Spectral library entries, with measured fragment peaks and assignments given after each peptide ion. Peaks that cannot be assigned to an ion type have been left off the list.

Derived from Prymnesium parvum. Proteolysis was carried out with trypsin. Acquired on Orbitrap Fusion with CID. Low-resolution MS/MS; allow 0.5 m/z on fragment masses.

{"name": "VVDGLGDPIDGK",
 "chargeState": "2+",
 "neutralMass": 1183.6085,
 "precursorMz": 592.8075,
 "msms": {"986.55": [846, "y10+"], "981.54": [109, "b10+"], "871.48": [182, "y9+"], "866.43": [81, "b9+"], "814.44": [90, "y8+"], "701.39": [999, "y7+"], "656.44": [188, "b7+"], "644.35": [180, "y6+"], "583.80": [198, "prec-H2O++"], "543.38": [34, "y11++"], "541.37": [83, "b6+"], "529.32": [281, "y5+"], "493.73": [67, "y10++"], "484.28": [437, "b5+"], "466.32": [39, "b5-H2O+"], "456.30": [146, "a5+"], "371.21": [34, "b4+"], "319.25": [79, "y3+"], "314.19": [96, "b3+"], "286.20": [50, "a3+"], "204.18": [59, "y2+"], "199.14": [125, "b2+"], "171.18": [65, "a2+"]}}
Probability: 99%

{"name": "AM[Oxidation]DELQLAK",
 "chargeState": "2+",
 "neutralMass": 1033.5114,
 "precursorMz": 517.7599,
 "msms": {"888.49": [95, "b8+"], "816.49": [872, "y7+"], "704.32": [70, "b6+"], "701.45": [67, "y6+"], "576.29": [109, "b5+"], "572.37": [217, "y5+"], "508.31": [999, "prec-H2O++"], "482.22": [183, "y8++"], "463.11": [75, "b4+"], "459.36": [211, "y4+"], "442.32": [67, "y4-NH3+"], "342.21": [68, "y6-H2O++"], "331.27": [142, "y3+"], "230.18": [76, "y4++"], "219.04": [159, "b2+"], "218.20": [91, "y2+"]}}
Probability: 99%